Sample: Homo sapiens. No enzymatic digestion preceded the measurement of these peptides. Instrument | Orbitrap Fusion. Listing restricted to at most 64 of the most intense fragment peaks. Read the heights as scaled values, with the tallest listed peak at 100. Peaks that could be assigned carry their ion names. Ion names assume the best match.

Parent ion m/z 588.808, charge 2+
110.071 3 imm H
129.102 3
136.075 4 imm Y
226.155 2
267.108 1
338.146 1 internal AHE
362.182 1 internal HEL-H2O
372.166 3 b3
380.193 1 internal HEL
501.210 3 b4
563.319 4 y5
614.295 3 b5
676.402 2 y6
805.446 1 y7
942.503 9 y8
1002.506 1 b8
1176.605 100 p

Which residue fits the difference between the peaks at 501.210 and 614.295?
The gap equals 113.085 and corresponds to leucine or isoleucine (L/I), which has a residue mass of 113.084.

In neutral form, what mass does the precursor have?
That works out to 1175.601 Da: (m/z − 1.00728) × 2.

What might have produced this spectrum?
YAHELPKYGV - 0.99

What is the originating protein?
Large ribosomal subunit protein uL18 (RPL5, P46777), residues 79 to 88.